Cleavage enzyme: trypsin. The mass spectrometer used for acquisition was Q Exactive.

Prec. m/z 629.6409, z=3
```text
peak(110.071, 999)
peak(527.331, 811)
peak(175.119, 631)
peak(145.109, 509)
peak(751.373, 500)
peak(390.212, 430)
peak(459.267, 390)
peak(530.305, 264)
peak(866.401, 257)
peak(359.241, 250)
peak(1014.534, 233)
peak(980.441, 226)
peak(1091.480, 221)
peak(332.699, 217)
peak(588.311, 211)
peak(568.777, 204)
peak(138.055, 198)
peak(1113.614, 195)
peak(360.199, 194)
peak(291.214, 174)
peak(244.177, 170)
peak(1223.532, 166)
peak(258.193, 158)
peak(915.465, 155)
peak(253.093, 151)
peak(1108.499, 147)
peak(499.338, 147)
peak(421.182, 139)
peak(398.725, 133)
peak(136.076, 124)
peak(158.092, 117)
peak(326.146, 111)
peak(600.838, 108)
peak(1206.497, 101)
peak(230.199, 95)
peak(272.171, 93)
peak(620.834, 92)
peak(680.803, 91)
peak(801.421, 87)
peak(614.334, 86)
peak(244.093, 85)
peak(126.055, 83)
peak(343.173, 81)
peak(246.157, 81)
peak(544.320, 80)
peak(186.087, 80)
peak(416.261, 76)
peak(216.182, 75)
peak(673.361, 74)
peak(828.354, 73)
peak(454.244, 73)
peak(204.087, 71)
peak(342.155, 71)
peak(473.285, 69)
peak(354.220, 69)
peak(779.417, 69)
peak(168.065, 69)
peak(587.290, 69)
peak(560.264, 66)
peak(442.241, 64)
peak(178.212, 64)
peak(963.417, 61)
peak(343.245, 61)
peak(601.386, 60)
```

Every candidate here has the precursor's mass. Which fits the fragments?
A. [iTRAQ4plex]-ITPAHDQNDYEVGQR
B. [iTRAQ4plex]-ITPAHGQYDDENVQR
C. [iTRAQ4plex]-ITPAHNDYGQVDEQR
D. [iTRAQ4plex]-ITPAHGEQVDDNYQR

The peptide is [iTRAQ4plex]-ITPAHDQNDYEVGQR (A). Counting the matched b and y ions gives 18 for A, 7 for B, 7 for C and 7 for D.

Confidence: secure
Peak annotations: 110.071 [H immonium], 527.331 [b4], 175.119 [y1], 145.109 [intact tag], 751.373 [y6], 390.212 [b6^2], 459.267 [y4], 866.401 [y7], 359.241 [b2], 980.441 [y8], 1091.480 [y9-17], 332.699 [b5^2], 588.311 [y5], 568.777 [b9^2], 360.199 [y3], 1223.532 [y10], 258.193 [b1], 253.093 [internal-HD], 1108.499 [y9], 499.338 [a4], 421.182 [internal-PAHD], 136.076 [Y immonium], 158.092 [y1-17], 1206.497 [y10-17], 230.199 [a1], 680.803 [y11^2], 244.093 [internal-DQ], 343.173 [y3-17], 186.087 [internal-GQ], 454.244 [b7^2], 779.417 [b6], 560.264 [b9-17^2], 442.241 [y4-17], 963.417 [y8-17]